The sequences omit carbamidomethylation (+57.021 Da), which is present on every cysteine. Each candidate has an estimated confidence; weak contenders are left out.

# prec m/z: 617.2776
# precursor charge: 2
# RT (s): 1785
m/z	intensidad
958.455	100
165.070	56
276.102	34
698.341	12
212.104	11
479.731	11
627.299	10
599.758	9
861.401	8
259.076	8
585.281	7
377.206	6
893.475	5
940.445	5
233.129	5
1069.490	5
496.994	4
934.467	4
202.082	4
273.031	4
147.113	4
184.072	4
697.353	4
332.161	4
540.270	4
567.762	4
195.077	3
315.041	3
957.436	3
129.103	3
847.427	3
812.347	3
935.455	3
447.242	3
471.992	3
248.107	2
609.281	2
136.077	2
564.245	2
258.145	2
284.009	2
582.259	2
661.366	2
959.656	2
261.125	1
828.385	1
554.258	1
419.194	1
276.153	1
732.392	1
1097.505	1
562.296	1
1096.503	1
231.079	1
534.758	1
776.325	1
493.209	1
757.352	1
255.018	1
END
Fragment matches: 958.455 is y8, 276.102 is b2, 698.341 is y6, 212.104 is b2-64, 479.731 is y8^2, 627.299 is y5, 861.401 is y7, 259.076 is b2-17, 585.281 is p-64^2, 377.206 is y3, 940.445 is y8-18, 233.129 is PY-28 internal, 1069.490 is y9-17, 147.113 is y1, 332.161 is PYA internal, 540.270 is y4, 129.103 is y1-18, 248.107 is a2, 609.281 is y5-18, 136.077 is imm. Y, 258.145 is y2-18, 582.259 is PYASY internal, 261.125 is PY internal, 419.194 is PYAS internal, 276.153 is y2, 534.758 is y9-18^2
Sequences that fit:
* M(ox)QPYASYTEK, 0.99
Elemental formula: C54H80N12O19S
Error: +1.9 ppm
Share of listed intensity explained: 64%
Bond coverage: 8 of 9
Source protein: Cell surface glycoprotein CD200 receptor 1 (CD200R1, Q8TD46)
Taxon: Homo sapiens
Measured neutral mass: 1232.541 Da
Order taken from the database: M1-Q2

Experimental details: Biological source: Homo sapiens. Fragmented using HCD.